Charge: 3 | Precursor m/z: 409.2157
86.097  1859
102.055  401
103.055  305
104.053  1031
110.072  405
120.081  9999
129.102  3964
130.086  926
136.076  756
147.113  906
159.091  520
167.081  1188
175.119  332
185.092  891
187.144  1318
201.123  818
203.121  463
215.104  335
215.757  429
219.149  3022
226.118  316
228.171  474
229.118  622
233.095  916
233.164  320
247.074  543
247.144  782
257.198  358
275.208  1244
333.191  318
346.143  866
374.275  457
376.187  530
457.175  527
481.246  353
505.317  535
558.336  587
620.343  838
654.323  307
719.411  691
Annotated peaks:
147.11 y1 +K
275.21 y2 +K
374.28 y3 +V
505.32 y4 +M
620.34 y5 +D
719.41 y6 +V
247.14 b2 +FV
376.19 b3 +E
129.10 y1-H2O
130.09 y1-NH3
257.20 y2-H2O
481.25 y8-H2O 2+
219.15 a2
201.12 internal VE-CO
215.10 internal VD
228.17 internal VK
229.12 internal VE
247.07 internal DM
346.14 internal MVD
102.06 E immonium
104.05 M immonium
120.08 F immonium
Best hit: FVEMVDMVKK
Reliability: 0.99
Molecular formula: C55H92N12O15S2; Calculated mass: 1224.6247 Da; Mass error: +0.5 ppm; Share of listed intensity explained: 72%; Bonds covered: 8 of 9; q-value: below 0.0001; Source protein: T-complex protein 1 subunit epsilon (EmuJ_000717700, A0A068Y534); Position in protein: 288-297; Species: Echinococcus multilocularis; Measured neutral mass: 1224.625 Da

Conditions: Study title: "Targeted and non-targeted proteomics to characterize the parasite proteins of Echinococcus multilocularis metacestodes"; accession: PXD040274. The sample analysed here came from Echinococcus multilocularis. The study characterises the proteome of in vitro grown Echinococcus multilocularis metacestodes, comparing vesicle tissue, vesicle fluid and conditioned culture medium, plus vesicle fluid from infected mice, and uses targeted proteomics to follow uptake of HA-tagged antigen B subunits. Proteins were cut into peptides with trypsin. MS/MS fragmentation: HCD.